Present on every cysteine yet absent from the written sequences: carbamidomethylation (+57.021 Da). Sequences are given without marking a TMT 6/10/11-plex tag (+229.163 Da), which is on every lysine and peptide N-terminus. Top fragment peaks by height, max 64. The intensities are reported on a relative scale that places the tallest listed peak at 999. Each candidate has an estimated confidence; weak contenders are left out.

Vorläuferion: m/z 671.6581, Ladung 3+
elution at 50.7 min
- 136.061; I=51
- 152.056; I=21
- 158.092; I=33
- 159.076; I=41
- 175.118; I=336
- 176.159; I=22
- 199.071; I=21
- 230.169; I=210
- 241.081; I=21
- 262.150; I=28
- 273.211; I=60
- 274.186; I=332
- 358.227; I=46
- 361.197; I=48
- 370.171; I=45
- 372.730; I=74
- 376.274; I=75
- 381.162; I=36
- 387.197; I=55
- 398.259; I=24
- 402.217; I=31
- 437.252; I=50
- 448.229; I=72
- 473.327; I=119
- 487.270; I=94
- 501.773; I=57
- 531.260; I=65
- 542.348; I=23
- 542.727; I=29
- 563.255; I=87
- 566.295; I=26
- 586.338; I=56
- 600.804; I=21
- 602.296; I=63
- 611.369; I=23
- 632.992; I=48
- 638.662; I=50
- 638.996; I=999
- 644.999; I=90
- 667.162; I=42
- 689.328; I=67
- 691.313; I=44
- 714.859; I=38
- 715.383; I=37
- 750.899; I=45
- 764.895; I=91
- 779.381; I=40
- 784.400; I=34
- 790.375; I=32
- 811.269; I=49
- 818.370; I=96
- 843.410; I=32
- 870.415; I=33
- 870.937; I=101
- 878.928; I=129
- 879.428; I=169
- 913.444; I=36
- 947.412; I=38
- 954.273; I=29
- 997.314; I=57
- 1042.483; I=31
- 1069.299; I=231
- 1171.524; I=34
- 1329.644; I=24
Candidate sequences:
1. QEVES(ph)EEEKPDR - 99%
Modified residues: phosphorylation on S5; Elemental formula: C75[13C]8H136N19[15N]2O34P; Calculated mass: 2011.9505 Da; Bonds covered: 10 of 11; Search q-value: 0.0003; Protein match: Cysteine-rich protein 2-binding protein (KAT14, Q9H8E8); Position in protein: 412-423; Organism: Homo sapiens; Order not shown by the fragments: P10-D11
Fragment ions:
y1-NH3 158.092
y1 175.118
intact tag 230.169
b1 358.227
y3-NH3 370.171
y4++ 372.730
y3 387.197
y5++ 437.252
b2 487.270
y6++ 501.773
y7++ 566.295
b3 586.338
y8-H3PO4++ 600.804
precursor-H3PO4+++ 638.996
y10-H3PO4++ 714.859
b4 715.383
b9-H3PO4++ 764.895
y11-H3PO4++ 779.381
b5-H3PO4 784.400
b11-H3PO4++ 870.937
b6-H3PO4 913.444
b7-H3PO4 1042.483
b8-H3PO4 1171.524
y9-H3PO4 1329.644

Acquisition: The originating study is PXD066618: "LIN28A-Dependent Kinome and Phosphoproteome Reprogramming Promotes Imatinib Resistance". Source species: Homo sapiens. SP3 cleanup, LysC/trypsin digestion, TMT-11plex labelling with pervanadate-treated pTyr booster channel; SH2-superbinder pTyr enrichment then Ti4+-IMAC pSer/pThr enrichment; high-pH reversed-phase fractionation; nanoLC C18 on a Q Exactive Plus in DDA mode. Conditions of this sample: material: cells; medium: IMDM with GlutaMAX and 10% fetal bovine serum; extract: pSer/pThr phosphopeptides (Ti4+-IMAC). The peptides result from digestion with trypsin. Instrument used: Q Exactive Plus. Fragmentation used: HCD.